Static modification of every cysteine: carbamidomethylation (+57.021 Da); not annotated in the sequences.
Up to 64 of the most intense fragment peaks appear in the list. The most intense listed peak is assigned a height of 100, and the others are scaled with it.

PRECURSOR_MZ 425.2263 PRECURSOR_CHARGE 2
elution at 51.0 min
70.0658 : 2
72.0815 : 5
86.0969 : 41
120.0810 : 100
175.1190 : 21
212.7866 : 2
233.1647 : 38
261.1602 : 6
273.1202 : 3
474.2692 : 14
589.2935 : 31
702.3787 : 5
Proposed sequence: FLDALDR (prob. 0.99)
PTMs: none | Monoisotopic mass: 848.4392 Da | Mass error: -1.4 ppm | Backbone bonds with an ion: 4 of 6 | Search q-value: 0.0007 | Neutral mass: 848.438 Da
Marked peaks:
120.0810,immonium F
86.0969,immonium L/I
233.1647,a(2)
589.2935,y(5)
175.1190,y(1)
474.2692,y(4)
261.1602,b(2)
702.3787,y(6)
273.1202,y(2)-NH3

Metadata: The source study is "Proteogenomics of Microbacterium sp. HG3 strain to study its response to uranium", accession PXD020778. The sample under study is from Microbacterium sp. Sample conditions: strain: HG3. Enzyme used for proteolysis: trypsin. Spectra from Q Exactive HF.